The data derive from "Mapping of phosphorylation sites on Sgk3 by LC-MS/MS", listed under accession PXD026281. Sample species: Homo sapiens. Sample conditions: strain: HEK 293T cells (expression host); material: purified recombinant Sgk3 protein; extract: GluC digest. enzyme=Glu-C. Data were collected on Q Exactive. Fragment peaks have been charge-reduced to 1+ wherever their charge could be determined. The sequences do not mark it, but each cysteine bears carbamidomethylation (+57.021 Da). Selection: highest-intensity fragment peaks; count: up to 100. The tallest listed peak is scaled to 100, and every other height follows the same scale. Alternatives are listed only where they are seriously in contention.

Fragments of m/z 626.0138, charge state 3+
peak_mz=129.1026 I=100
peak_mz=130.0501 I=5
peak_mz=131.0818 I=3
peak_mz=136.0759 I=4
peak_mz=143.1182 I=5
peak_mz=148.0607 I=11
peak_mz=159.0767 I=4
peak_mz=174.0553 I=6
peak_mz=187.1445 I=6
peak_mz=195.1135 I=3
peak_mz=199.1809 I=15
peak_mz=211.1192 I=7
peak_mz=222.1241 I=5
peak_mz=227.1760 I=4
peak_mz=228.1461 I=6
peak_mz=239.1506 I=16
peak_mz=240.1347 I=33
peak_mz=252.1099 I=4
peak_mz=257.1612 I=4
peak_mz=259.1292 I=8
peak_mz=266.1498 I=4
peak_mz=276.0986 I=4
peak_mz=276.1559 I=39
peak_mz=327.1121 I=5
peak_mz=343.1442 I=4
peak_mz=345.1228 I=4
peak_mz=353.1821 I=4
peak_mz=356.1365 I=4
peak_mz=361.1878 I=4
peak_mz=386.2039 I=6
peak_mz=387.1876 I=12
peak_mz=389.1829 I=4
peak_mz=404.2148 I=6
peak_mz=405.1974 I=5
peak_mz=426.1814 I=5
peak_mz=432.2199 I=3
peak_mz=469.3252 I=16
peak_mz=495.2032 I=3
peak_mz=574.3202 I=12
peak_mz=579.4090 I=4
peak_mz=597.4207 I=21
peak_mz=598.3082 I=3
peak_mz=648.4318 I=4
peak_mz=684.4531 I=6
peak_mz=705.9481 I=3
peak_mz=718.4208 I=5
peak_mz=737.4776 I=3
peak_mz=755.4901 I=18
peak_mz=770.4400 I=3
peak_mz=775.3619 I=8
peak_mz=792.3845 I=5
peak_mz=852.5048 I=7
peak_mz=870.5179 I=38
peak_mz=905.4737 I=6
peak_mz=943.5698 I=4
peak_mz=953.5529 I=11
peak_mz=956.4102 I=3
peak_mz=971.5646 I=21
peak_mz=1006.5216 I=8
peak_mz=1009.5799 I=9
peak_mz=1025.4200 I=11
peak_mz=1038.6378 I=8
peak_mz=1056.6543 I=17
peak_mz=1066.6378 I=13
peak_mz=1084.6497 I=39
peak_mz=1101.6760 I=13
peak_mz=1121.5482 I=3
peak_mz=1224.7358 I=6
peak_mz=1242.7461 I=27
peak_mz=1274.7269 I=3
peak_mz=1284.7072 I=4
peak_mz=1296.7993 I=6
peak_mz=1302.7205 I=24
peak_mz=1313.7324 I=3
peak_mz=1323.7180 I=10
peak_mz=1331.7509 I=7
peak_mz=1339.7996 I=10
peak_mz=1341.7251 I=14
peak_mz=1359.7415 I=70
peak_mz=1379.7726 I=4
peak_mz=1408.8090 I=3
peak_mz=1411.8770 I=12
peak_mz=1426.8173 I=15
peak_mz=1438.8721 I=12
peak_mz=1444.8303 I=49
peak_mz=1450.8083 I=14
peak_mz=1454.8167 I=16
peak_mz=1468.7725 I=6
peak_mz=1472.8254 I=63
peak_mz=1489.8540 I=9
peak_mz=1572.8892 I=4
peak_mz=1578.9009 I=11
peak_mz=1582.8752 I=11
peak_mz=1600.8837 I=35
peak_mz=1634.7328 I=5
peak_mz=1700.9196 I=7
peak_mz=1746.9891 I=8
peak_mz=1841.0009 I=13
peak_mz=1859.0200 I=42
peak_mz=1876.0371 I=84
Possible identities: {"ARLKKSADTLW[Dioxidation]GIQKE": "fairly confident"}
Molecular formula: C82H138N24O26; Monoisotopic mass: 1875.0214 Da; Matched intensity: 59%; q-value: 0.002; Observed mass: 1875.020 Da; Stretches of unproven order: A1-R2, L3-K4
Peak assignments:
ion	m/z
prec	1876.0371
b12	1359.7415
b13	1472.8254
a13	1444.8303
b10	1084.6497
y2	276.1559
b8	870.5179
b14	1600.8837
b11	1302.7205
b5	597.4207
b9	971.5646
b7	755.4901
a10	1056.6543
b13-H2O	1454.8167
b4	469.3252
b12-H2O	1341.7251
b10-H2O	1066.6378
y3-NH3	387.1876
y5	574.3202
b14-H2O	1582.8752
y1	148.0607
b9-H2O	953.5529
y8	1006.5216
y6-NH3	775.3619
y2-NH3	259.1292
b2-NH3	211.1192
b8-H2O	852.5048
a12	1331.7509
y3-H2O	386.2039
y7	905.4737
y3	404.2148
b6	684.4531
b2	228.1461
y1-H2O	130.0501
y6	792.3845
int. QK	257.1612
int. LW[Dioxidation]G	389.1829
b11-H2O	1284.7072
int. SA	159.0767
a9	943.5698
int. W[Dioxidation]G	276.0986
a14	1572.8892
b5-H2O	579.4090
y9	1121.5482
b7-H2O	737.4776
a11	1274.7269
int. SA-CO	131.0818